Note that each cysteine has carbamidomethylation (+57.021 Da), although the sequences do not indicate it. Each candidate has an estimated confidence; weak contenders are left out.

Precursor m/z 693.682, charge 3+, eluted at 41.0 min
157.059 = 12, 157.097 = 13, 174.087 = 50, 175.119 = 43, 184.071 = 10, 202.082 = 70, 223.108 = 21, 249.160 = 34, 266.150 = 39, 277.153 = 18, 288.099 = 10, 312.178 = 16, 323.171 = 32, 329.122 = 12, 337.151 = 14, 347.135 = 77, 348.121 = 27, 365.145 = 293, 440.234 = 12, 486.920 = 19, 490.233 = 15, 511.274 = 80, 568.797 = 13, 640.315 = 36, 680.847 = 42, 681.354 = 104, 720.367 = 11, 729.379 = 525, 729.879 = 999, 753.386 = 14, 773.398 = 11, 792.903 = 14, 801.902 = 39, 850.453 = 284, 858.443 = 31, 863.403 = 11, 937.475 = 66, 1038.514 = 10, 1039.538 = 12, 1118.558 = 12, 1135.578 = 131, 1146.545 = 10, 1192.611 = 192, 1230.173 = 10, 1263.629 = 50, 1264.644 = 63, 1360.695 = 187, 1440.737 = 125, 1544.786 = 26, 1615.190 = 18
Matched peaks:
175.119: y1 +R
312.178: y2 +H
440.234: y3 +Q
511.274: y4 +A
640.315: y5 +E
753.386: y6 +L
850.453: y7 +P
937.475: y8 +S
1038.514: y9 +T
1135.578: y10 +P
1192.611: y11 +G
1263.629: y12 +A
1360.695: y13 +P
680.847: y13++
729.379: y14++ +P
1544.786: y15 +S
202.082: b2 +NS
365.145: b3 +Y
1118.558: y10-NH3
1440.737: y14-NH3
720.367: y14-H2O++
792.903: y16-NH3++
184.071: b2-H2O
347.135: b3-H2O
348.121: b3-NH3
174.087: a2
337.151: a3
249.160: int(YL-CO)
266.150: int(PPA)
277.153: int(YL)
323.171: int(PPAG)
Candidates:
- NSYLGSPPAGPTSPLEAQHR: 99%
Mods: none
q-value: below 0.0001
Source protein: Glc8 protein (SMACR_07952, A0A8S8ZSQ0)
Position in protein: 27-46
Neutral mass: 2078.024 Da

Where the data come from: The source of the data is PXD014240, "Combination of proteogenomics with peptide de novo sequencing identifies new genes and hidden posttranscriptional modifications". Sample source (organism): Sordaria macrospora. Sample conditions: strain: R19027 (wild type); genotype: wild type; genome: PRJNA391581; material: mycelium; time: 7 days; medium: BMM liquid medium; method: trypsin digestion, pH 8. Digestion enzyme: trypsin.